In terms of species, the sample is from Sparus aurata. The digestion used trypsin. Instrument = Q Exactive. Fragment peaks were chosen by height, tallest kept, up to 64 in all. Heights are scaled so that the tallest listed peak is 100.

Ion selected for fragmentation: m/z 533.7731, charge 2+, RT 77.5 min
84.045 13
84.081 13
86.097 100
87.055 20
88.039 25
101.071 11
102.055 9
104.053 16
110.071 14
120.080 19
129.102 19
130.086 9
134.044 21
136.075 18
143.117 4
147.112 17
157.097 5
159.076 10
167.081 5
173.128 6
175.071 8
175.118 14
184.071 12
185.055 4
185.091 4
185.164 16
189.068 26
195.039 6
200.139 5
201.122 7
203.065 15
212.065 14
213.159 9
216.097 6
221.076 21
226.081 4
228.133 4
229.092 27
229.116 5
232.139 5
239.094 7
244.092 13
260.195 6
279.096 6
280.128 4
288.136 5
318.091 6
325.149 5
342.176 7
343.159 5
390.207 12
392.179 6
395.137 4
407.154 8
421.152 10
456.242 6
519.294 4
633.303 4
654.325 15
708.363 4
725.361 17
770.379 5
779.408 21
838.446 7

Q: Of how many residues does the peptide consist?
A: Number of residues: 9.

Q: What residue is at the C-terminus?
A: Lysine, i.e. K.

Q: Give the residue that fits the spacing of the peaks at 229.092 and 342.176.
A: The match is leucine or isoleucine (L/I): gap 113.084, residue mass 113.084.

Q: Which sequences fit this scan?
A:
1. NNLASC[Carbamidomethyl]FLK (confident, 99%)

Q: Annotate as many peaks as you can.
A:
84.081,imm K-NH3
86.097,imm L/I
87.055,a1
120.080,imm F
129.102,y1-H2O
130.086,y1-NH3
147.112,y1
212.065,b2-NH3
229.092,b2
260.195,y2
325.149,b3-NH3
342.176,b3
395.137,int. SC[Carbamidomethyl]F
654.325,y5
725.361,y6
838.446,y7

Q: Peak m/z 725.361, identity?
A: m/z 725.361 = y6; the last 6 residues (ASCFLK), charge 1+.

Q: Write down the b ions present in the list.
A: b2 and b3.

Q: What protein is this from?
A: Kinesin light chain (klc1b, A0A671W9M0), residues 389 to 397.